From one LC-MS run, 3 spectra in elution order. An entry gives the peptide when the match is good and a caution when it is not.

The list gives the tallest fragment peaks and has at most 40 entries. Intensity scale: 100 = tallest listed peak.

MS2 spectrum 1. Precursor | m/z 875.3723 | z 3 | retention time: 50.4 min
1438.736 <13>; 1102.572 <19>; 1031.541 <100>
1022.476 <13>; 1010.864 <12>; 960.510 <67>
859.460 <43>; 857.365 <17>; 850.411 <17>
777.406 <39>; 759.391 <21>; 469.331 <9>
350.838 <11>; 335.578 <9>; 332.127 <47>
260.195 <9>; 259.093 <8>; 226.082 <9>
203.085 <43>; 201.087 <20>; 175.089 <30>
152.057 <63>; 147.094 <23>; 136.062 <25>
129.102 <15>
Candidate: MAEESSSSSSSSS[+79.9663]PTAATSQQQQLK [less likely, 35%]; else MAEESSSSSSSS[+79.9663]SPTAATSQQQQLK [less likely, 10%]; else MAEESS[+79.9663]SSSSSSSPTAATSQQQQLK [less likely, 5%]; else MAEESSS[+79.9663]SSSSSSPTAATSQQQQLK [less likely, 5%]
These differ only in where the modification sits.
Assigned peaks (top candidate):
1438.736 <13> = unknown; 1102.572 <19> = y10; 1031.541 <100> = y9
1022.476 <13> = unknown; 1010.864 <12> = unknown; 960.510 <67> = y8
859.460 <43> = y7; 857.365 <17> = unknown; 850.411 <17> = unknown
777.406 <39> = unknown; 759.391 <21> = unknown; 469.331 <9> = unknown
350.838 <11> = unknown; 335.578 <9> = unknown; 332.127 <47> = b3
260.195 <9> = y2; 259.093 <8> = internal EE; 226.082 <9> = unknown
203.085 <43> = b2; 201.087 <20> = internal AE; 175.089 <30> = a2
152.057 <63> = unknown; 147.094 <23> = unknown; 136.062 <25> = unknown
129.102 <15> = y1-H2O

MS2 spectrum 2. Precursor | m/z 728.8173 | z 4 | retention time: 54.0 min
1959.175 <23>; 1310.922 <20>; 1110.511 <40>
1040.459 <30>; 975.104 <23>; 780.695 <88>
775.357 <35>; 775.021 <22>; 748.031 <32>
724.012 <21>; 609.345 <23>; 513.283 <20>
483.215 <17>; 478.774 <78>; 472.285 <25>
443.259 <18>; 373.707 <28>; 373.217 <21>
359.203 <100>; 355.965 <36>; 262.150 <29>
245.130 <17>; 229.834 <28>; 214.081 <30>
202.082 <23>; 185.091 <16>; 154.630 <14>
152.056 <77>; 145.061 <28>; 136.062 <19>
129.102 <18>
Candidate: SGSGSVGNGSSRYS[+79.9663]PSQNS[+79.9663]PIHHIPSR [less likely, 35%]; else SGS[+79.9663]GSVGNGSSRYSPSQNS[+79.9663]PIHHIPSR [less likely, 15%]; else SGSGSVGNGSS[+79.9663]RYSPSQNS[+79.9663]PIHHIPSR [less likely, 10%]; else SGSGSVGNGS[+79.9663]SRYSPSQNS[+79.9663]PIHHIPSR [less likely, 10%]
These differ only in where the modification sits.
Assigned peaks (top candidate):
1959.175 <23> = unknown; 1310.922 <20> = unknown; 1110.511 <40> = unknown
1040.459 <30> = unknown; 975.104 <23> = unknown; 780.695 <88> = unknown
775.357 <35> = y13++; 775.021 <22> = unknown; 748.031 <32> = unknown
724.012 <21> = unknown; 609.345 <23> = y5; 513.283 <20> = y9-H3PO4++
483.215 <17> = unknown; 478.774 <78> = y8++; 472.285 <25> = y4
443.259 <18> = unknown; 373.707 <28> = y6++; 373.217 <21> = unknown
359.203 <100> = y3; 355.965 <36> = unknown; 262.150 <29> = y2
245.130 <17> = unknown; 229.834 <28> = unknown; 214.081 <30> = b3-H2O
202.082 <23> = internal GSG; 185.091 <16> = unknown; 154.630 <14> = unknown
152.056 <77> = unknown; 145.061 <28> = b2; 136.062 <19> = unknown
129.102 <18> = unknown

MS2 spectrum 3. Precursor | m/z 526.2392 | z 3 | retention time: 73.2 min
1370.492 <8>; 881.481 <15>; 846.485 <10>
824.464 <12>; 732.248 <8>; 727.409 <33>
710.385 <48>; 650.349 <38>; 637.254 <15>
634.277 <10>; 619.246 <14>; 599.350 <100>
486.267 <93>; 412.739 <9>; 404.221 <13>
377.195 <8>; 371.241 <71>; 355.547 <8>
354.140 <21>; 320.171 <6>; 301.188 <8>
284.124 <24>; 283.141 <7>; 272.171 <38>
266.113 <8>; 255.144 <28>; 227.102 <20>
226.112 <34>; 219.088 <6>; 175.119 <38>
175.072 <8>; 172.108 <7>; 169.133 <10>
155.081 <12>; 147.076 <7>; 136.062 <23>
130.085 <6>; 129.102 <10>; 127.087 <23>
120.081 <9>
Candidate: SSS[+79.9663]AGPEGPQLDVPR [highly likely, 85%]; else SS[+79.9663]SAGPEGPQLDVPR [less likely, 5%]; else S[+79.9663]SSAGPEGPQLDVPR [less likely, 5%]
These differ only in where the modification sits.
Modifications: phosphorylation on S3
Matched intensity: 75%
Protein match: Protein CBFA2T3 (CBFA2T3, O75081)
Assigned peaks (top candidate):
1370.492 <8> = unknown; 881.481 <15> = y8; 846.485 <10> = unknown
824.464 <12> = y7; 732.248 <8> = unknown; 727.409 <33> = y6
710.385 <48> = y6-NH3; 650.349 <38> = internal PQLDVP; 637.254 <15> = unknown
634.277 <10> = unknown; 619.246 <14> = unknown; 599.350 <100> = y5
486.267 <93> = y4; 412.739 <9> = y7++; 404.221 <13> = y7-NH3++
377.195 <8> = unknown; 371.241 <71> = y3; 355.547 <8> = unknown
354.140 <21> = unknown; 320.171 <6> = unknown; 301.188 <8> = unknown
284.124 <24> = internal GPE; 283.141 <7> = internal GPQ; 272.171 <38> = y2
266.113 <8> = internal GPE-H2O; 255.144 <28> = y2-NH3; 227.102 <20> = internal PE
226.112 <34> = unknown; 219.088 <6> = unknown; 175.119 <38> = y1
175.072 <8> = b2; 172.108 <7> = unknown; 169.133 <10> = unknown
155.081 <12> = internal GP; 147.076 <7> = a2; 136.062 <23> = unknown
130.085 <6> = unknown; 129.102 <10> = unknown; 127.087 <23> = internal GP-CO
120.081 <9> = unknown

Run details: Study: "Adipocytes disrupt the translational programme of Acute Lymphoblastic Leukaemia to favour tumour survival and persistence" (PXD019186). Sample source (organism): Homo sapiens. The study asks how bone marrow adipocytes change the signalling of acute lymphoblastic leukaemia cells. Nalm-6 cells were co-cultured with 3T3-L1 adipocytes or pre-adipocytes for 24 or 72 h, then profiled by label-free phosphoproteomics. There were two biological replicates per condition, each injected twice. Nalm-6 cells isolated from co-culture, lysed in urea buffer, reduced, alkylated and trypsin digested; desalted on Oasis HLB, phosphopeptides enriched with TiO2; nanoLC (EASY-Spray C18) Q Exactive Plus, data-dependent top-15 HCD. Conditions of this sample: strain: Nalm-6; material: leukaemia cells isolated from co-culture; health: acute lymphoblastic leukaemia; medium: RPMI 1640 with 10% FBS; extract: phosphopeptides (TiO2 enrichment). Digestion protease: trypsin.